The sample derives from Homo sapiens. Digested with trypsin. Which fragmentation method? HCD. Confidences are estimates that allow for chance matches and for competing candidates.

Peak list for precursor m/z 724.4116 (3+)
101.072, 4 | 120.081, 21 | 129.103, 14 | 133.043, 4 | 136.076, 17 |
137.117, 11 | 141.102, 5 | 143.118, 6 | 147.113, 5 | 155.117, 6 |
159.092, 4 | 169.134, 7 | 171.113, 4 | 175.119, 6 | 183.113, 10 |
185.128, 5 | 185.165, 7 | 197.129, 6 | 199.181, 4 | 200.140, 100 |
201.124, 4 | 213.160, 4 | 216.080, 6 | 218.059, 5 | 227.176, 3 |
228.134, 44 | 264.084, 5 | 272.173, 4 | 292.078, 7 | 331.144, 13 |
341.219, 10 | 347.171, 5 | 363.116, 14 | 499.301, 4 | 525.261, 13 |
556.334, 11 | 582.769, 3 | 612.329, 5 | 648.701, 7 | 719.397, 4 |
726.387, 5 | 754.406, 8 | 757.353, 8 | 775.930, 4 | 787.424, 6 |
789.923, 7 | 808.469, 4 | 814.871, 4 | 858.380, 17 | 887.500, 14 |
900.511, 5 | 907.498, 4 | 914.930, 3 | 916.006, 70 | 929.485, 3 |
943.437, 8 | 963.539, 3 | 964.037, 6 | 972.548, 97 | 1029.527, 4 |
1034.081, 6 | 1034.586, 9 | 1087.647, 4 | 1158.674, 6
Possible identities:
1) NILGGTVFREAIIC(+57.02)KNIPR	99%
Modified residues: carbamidomethylation on C14
Error: +3.9 ppm
Stretches of unproven order: N1-I2, G5-T6, V7-I12, C14-K15, N16-I17
Peaks accounted for:
175.119	y(1)
272.173	y(2)
499.301	y(4)
787.424	y(6)
900.511	y(7)
808.469	y(13) 2+
887.500	y(15) 2+
916.006	y(16) 2+
972.548	y(17) 2+
648.701	y(17) 3+
228.134	b(2)
341.219	b(3)
907.498	y(16)-NH3 2+
963.539	y(17)-H2O 2+
964.037	y(17)-NH3 2+
200.140	a(2)
143.118	int. LG-CO
171.113	int. LG
183.113	int. TV-H2O
185.128	int. AI
199.181	int. IL-CO
201.124	int. TV
227.176	int. IL
120.081	immonium F
133.043	immonium C(cam)